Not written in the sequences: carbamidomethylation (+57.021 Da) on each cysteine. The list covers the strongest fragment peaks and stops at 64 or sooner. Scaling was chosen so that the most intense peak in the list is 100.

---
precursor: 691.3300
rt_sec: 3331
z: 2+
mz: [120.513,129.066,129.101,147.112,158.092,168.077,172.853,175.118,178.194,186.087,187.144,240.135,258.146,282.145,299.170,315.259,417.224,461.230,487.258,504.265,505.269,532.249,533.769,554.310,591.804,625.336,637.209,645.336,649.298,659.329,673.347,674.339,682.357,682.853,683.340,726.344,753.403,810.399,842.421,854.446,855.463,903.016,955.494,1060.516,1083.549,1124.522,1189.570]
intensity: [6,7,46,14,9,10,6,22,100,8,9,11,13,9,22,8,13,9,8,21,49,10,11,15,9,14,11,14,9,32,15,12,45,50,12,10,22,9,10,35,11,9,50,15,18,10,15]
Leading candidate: KEAFNM[+15.9949]IDQNR
Probability: 0.90
Other contenders: none
Chemical formula: C57H92N18O20S | Explained intensity: 16% | Measured neutral mass: 1380.645 Da | Cleavage: one end was not made by the enzyme | Stretches of unproven order: K1-E2, A3-M6, Q9-N10
Fragment matches: 175.118 y1 | 1189.570 y10-CH4SO | 1060.516 y9-CH4SO | 645.336 y5 | 417.224 y3 | 258.146 b2 | 240.135 b2-H2O | 1124.522 y9 | 842.421 y7-CH4SO | 532.249 y4 | 158.092 y1-NH3

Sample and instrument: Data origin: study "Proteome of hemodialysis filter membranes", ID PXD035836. Sample species: Homo sapiens. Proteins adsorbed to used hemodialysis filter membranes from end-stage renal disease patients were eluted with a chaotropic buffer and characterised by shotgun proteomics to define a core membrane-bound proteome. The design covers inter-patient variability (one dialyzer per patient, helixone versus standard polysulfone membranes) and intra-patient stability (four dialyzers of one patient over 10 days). The sample: material: hemodialysis membrane eluate; clinical group: end stage renal disease; treatment: hemodialysis; extract: chaotropic buffer elution; method: Orbitrap Fusion Lumos. The peptides result from digestion with trypsin. The fragments were produced by HCD.